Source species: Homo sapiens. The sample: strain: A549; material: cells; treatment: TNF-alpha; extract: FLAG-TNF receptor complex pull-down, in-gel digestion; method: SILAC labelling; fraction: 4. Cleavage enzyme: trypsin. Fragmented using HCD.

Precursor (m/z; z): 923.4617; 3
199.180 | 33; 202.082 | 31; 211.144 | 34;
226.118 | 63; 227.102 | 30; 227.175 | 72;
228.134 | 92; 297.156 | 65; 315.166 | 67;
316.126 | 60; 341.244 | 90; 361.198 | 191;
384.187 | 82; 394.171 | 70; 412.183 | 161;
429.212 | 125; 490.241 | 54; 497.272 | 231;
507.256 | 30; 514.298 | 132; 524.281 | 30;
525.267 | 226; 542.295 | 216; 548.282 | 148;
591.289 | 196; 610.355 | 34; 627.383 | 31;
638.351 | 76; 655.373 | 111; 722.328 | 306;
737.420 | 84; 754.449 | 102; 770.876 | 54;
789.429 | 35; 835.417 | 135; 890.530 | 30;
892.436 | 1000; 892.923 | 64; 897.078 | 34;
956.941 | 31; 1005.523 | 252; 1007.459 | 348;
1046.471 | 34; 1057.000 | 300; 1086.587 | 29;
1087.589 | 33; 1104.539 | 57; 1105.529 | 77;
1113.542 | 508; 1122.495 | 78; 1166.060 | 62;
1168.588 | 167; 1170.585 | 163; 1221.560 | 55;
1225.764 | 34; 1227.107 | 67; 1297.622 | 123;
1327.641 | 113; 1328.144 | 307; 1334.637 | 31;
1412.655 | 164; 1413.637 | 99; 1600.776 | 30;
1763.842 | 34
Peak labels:
internal-IL-CO	199.180
internal-SN	202.082
internal-IL	227.175
b3	228.134
b4-H2O	297.156
b4	315.166
internal-GGSN	316.126
y2	361.198
b5-NH3	412.183
b5	429.212
y3	490.241
a6	514.298
b6-H2O	524.281
b6-NH3	525.267
b6	542.295
y4	591.289
a7	627.383
b7-NH3	638.351
b7	655.373
y5	722.328
b8-NH3	737.420
b8	754.449
y12²⁺	770.876
y6	835.417
y7	892.436
y15²⁺	956.941
y8	1005.523
y16²⁺	1007.459
y17²⁺	1057.000
y18-H2O²⁺	1104.539
y18²⁺	1113.542
y9	1168.588
y20²⁺	1227.107
y10	1297.622
y23²⁺	1327.641
y23²⁺ 13C	1328.144
y11	1412.655
Proposed peptides:
* LGGSNILVTEENKDEYIGLMTEWR isolated at M+1 - 90%
Molecular formula: C121H191N31O41S
Monoisotopic mass: 2766.3534 Da
Intensity explained: 78%
Protein's organism: Homo sapiens
Measured neutral mass: 2767.363 Da (M+1 peak)